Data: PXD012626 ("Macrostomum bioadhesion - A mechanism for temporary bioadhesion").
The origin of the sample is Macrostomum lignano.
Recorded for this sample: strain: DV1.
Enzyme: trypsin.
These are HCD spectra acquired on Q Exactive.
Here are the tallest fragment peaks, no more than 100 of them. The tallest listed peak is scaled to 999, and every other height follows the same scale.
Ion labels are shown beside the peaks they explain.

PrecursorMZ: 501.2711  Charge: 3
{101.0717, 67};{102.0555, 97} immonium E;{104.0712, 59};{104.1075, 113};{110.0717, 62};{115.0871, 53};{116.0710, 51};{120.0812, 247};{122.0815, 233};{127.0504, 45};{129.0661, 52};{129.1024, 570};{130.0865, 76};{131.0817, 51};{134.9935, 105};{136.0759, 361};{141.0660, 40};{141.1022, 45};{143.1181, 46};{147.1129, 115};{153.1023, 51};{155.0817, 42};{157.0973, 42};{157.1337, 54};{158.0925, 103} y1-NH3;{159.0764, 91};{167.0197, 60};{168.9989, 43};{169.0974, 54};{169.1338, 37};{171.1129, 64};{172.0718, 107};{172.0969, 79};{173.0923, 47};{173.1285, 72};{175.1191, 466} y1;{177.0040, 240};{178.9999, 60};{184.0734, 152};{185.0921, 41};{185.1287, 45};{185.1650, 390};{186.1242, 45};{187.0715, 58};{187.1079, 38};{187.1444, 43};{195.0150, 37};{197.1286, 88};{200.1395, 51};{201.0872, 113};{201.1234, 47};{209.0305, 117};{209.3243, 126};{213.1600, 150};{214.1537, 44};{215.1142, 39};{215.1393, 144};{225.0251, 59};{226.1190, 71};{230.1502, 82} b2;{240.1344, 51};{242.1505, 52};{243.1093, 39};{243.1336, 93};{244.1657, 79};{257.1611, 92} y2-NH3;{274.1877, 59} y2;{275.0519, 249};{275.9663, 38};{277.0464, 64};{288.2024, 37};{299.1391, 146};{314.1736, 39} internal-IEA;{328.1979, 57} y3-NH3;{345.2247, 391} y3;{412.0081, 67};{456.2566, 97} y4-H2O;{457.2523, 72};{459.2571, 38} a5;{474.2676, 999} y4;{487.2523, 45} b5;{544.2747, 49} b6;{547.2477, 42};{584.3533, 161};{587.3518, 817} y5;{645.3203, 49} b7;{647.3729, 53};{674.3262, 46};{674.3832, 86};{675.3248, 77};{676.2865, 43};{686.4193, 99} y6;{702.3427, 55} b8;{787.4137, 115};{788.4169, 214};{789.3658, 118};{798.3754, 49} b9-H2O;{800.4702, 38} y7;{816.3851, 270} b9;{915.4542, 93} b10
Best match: TKGEAGTGNVIEAVR 99%
Modifications: none
Molecular formula: C62H108N20O23
Theoretical neutral mass: 1500.7896 Da
Matched intensity: 36%
Backbone bonds with an ion: 11 of 14
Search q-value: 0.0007
Measured neutral mass: 1500.791 Da